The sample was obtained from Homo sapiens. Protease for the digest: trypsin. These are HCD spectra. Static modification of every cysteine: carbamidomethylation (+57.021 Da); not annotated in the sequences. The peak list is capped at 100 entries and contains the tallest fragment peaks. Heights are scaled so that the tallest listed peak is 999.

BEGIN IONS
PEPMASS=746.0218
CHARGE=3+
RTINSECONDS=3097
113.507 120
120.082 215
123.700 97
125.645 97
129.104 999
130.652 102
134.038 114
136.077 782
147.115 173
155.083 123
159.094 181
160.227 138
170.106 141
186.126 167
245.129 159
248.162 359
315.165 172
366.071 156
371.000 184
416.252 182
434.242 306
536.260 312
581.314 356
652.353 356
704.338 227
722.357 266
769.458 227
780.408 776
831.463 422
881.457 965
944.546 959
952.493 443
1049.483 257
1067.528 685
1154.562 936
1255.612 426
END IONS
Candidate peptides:
* EGKPFYQMTSN(+0.98)ATQAFWTK, probability 0.99
Modifications: deamidation on N11 | Chemical formula: C102H146N24O31S | Monoisotopic mass: 2235.0307 Da | Mass error: +5.8 ppm | Bonds covered: 13 of 18 | Precursor neutral mass: 2235.044 Da
What each peak is:
m/z 120.082: F immonium
m/z 129.104: y1-H2O
m/z 136.077: Y immonium
m/z 147.115: y1
m/z 159.094: W immonium
m/z 186.126: int(GK)
m/z 245.129: int(PF)
m/z 248.162: y2
m/z 315.165: b3
m/z 434.242: y3
m/z 581.314: y4
m/z 652.353: y5
m/z 704.338: b6-H2O
m/z 722.357: b6
m/z 780.408: y6
m/z 881.457: y7
m/z 952.493: y8
m/z 1067.528: y9
m/z 1154.562: y10
m/z 1255.612: y11